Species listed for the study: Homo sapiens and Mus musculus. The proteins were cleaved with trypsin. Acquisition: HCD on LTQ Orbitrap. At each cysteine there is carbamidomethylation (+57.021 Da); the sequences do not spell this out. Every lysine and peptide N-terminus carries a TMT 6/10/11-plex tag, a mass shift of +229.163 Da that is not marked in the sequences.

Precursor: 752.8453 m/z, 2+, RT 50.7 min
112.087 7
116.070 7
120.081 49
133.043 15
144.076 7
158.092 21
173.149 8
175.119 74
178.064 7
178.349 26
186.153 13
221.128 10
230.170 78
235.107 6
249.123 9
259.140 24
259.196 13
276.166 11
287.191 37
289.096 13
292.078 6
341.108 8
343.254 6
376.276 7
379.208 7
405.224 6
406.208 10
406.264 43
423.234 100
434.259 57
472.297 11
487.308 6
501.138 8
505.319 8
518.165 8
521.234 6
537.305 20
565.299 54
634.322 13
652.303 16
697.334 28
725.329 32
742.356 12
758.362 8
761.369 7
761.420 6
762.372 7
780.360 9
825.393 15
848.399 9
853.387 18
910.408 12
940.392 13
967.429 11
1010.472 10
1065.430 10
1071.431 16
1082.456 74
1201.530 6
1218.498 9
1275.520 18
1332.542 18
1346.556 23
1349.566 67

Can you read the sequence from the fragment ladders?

The 2+ precursor ion, m/z 752.8453, has neutral mass 1503.676 Da.

y ions: C-terminus first, starting mass water plus a proton (19.018):
y1 175.119: +156.101 = R
y2 276.166: +101.047 = T
y3 423.234: +147.068 = F
y(n) 652.303: +229.069 = perhaps D + N (order unknown)
y(n) 780.360: +128.057 = Q
y(n) 940.392: +160.032 = C(+57.02)
y(n) 1071.431: +131.039 = M
y(n) 1218.498: +147.067 = F
Interval from the last y ion to the full peptide (MH+): 286.19 = G with the terminal +229.16

b ions: N-terminus first, starting mass one proton (1.007):
b1 287.191: +286.184 = G with the terminal +229.16
b2 434.259: +147.068 = F
b3 565.299: +131.040 = M
b4 725.329: +160.030 = C(+57.02)
b5 853.387: +128.058 = Q
b6 910.408: +57.021 = G
b7 967.429: +57.021 = G
b8 1082.456: +115.027 = D
Last b -> MH+ - H2O (whole peptide): 404.22 = a gap that this step does not resolve

GFMCQGGDFTR, calculated mass 1503.680 Da, is the peptide that was matched.

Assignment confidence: 99%
Assigned peaks: imm R-NH3 = 112.09 | imm F = 120.08 | imm C(cam) = 133.04 | y1-NH3 = 158.09 | y1 = 175.12 | int FT-CO = 221.13 | cleaved tag = 230.17 | int FT = 249.12 | y2-NH3 = 259.14 | a1 = 259.20 | y2 = 276.17 | b1 = 287.19 | int CQ = 289.10 | int MC = 292.08 | y3-H2O = 405.22 | y3-NH3 = 406.21 | a2 = 406.26 | y3 = 423.23 | b2 = 434.26 | y4-NH3 = 521.23 | a3 = 537.31 | b3 = 565.30 | y6 = 652.30 | a4 = 697.33 | b4 = 725.33 | y7 = 780.36 | a5 = 825.39 | b5 = 853.39 | b6 = 910.41 | y8 = 940.39 | b7 = 967.43 | b8-NH3 = 1065.43 | y9 = 1071.43 | b8 = 1082.46 | y10 = 1218.50